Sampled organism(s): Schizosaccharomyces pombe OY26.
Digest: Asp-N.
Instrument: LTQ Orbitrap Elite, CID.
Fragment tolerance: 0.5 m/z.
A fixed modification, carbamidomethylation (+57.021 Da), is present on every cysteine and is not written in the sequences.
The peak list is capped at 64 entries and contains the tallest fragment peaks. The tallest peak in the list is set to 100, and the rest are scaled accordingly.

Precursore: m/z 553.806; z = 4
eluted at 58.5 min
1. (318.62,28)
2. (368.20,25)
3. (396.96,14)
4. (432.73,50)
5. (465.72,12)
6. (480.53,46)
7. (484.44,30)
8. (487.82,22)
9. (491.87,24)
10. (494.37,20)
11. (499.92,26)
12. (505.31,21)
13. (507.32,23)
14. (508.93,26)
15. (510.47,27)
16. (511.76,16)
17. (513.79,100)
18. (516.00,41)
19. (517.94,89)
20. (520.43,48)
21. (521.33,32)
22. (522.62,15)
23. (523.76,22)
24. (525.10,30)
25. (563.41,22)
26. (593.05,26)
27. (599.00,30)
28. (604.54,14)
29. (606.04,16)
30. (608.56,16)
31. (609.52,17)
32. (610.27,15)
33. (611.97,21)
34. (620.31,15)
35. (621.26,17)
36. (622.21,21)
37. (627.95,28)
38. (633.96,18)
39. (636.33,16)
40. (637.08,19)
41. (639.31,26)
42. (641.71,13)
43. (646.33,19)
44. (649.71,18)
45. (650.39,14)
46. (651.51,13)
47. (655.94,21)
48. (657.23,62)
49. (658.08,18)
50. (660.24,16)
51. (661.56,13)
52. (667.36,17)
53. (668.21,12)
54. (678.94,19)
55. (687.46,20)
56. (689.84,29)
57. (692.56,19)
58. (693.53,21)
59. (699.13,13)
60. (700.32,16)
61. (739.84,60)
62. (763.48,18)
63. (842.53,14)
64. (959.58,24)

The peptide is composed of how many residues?
Length: 20 residues.

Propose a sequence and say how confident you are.
DQHRVVGAYVKPVSKESTLV
How sure: confident, 99%

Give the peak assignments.
y7+ 763.48
y9+ 959.58
y9++ 480.53
y14++ 739.84
y18+++ 657.23
b5+ 636.33
b6++ 368.20
b9++ 513.79
b10++ 563.41

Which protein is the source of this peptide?
Transmembrane 9 superfamily protein C1105.08 (SPBC1105.08, Q9Y819), residues 192 to 211.

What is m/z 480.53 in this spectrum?
mz=480.53; ion=y9++; description=the last 9 residues (PVSKESTLV), charge 2+